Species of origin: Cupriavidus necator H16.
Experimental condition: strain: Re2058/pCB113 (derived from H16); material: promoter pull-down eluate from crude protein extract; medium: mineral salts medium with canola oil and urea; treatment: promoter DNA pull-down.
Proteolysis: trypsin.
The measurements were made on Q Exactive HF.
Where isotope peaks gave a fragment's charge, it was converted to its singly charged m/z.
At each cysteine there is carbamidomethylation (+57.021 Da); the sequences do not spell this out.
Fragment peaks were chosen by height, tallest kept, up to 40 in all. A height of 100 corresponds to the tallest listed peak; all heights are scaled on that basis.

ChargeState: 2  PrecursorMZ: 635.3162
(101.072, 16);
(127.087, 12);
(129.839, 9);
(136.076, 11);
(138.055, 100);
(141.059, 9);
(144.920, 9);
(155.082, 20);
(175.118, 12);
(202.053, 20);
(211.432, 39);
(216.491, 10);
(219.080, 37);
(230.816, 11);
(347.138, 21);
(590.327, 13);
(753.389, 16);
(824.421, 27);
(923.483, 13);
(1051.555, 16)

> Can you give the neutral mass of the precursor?
Subtract 1.00728 from the m/z and multiply the result by 2: 1268.618 Da.

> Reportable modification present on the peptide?
Yes. Reportable: oxidation on M2.

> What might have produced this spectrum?
AM(ox)QVAYTATAAR
Assignment confidence: confident

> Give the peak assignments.
101.07 -> Q immonium | 136.08 -> Y immonium | 155.08 -> b2-CH4SO | 175.12 -> y1 | 219.08 -> b2 | 347.14 -> b3 | 590.33 -> y6 | 753.39 -> y7 | 824.42 -> y8 | 923.48 -> y9 | 1051.56 -> y10

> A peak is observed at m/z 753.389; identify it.
For m/z 753.389, the assignment is y7: the last 7 residues (YTATAAR), charge 1+.

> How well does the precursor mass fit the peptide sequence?
The m/z should be 635.3164 in theory, so the error is -0.4 ppm.